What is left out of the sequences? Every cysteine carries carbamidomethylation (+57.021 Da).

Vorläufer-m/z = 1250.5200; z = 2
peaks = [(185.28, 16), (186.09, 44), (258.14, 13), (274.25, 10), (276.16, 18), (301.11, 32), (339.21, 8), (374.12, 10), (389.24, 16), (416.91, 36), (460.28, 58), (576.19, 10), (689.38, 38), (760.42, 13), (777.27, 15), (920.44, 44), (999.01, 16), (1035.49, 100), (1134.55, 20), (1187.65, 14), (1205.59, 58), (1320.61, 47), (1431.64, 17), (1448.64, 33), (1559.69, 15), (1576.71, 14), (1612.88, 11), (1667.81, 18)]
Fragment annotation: {"y2": 276.16, "y3": 389.24, "y4": 460.28, "y6": 689.38, "y7": 760.42, "y8": 920.44, "y9": 1035.49, "y10": 1134.55, "y11": 1205.59, "y12": 1320.61, "y13": 1448.64, "y14": 1576.71, "b2": 186.09, "b3": 301.11, "b7": 777.27, "y2-H2O": 258.14, "y13-NH3": 1431.64, "y14-NH3": 1559.69}
First choice: NADMSEEM(ox)QQDAVDCATQALEK - 55%; or NADM(ox)SEEMQQDAVDCATQALEK - 45%
The site of the modification is ambiguous.
Observed mass: 2499.025 Da

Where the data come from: The origin of the sample is Drosophila melanogaster. Sample details: material: flight muscle. Proteins were cut into peptides with trypsin. Precursors were fragmented using HCD; instrument: Q Exactive HF.